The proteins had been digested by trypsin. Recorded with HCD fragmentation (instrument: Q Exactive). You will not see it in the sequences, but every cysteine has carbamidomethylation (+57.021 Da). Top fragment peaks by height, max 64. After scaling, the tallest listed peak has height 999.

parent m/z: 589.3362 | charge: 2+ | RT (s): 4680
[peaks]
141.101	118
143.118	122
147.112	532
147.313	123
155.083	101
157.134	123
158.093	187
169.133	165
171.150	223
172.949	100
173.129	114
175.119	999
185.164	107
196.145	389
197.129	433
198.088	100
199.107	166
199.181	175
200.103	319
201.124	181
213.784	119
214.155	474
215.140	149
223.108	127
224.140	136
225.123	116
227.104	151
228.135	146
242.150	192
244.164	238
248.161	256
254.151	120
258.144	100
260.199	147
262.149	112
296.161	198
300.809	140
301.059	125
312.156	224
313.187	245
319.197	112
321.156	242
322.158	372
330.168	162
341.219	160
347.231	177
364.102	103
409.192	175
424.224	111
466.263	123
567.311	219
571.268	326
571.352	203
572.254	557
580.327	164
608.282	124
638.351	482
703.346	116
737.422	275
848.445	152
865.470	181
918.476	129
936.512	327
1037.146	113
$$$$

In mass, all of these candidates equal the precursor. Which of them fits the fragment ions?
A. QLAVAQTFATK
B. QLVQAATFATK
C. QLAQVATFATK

QLAQVATFATK (C).

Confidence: very likely
Assignments: 147.112 y1, 214.155 a2, 224.140 b2-H2O, 225.123 b2-NH3, 242.150 b2, 248.161 y2, 296.161 b3-NH3, 313.187 b3, 319.197 y3, 424.224 b4-NH3, 466.263 y4, 567.311 y5, 580.327 precursor-H2O++, 638.351 y6, 737.422 y7, 848.445 y8-NH3, 865.470 y8, 936.512 y9